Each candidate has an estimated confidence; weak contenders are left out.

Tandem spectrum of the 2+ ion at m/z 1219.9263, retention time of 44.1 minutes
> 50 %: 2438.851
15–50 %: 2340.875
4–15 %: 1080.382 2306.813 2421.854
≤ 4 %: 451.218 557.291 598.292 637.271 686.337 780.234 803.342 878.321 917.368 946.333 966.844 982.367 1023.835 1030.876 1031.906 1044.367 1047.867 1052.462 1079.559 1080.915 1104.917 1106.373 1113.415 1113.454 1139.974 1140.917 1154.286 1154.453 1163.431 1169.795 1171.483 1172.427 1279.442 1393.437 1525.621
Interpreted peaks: [(2438.85, "parent"), (451.22, "y4"), (917.37, "y8"), (1393.44, "b11"), (598.29, "y5"), (1030.88, "b18-H3PO4^2+"), (982.37, "b8"), (557.29, "b5"), (686.34, "b6")]
Top candidate: VEAKEES[Phospho]EES[Phospho]DEDM[Oxidation]GFGLFD, probable
Mods: phosphorylation on S7, phosphorylation on S10 and oxidation on M14
Elemental formula: C95H141N21O48P2S
Calculated mass: 2437.8434 Da
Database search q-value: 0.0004
Measured neutral mass: 2437.838 Da

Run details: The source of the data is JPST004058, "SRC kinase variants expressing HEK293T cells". The specimen is from Homo sapiens. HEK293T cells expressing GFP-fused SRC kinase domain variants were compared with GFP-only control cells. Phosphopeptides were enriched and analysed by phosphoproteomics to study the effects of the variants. Conditions of this sample: strain: HEK293T; material: cell lysate; extract: TiO2 phosphopeptide enrichment. Protease: trypsin.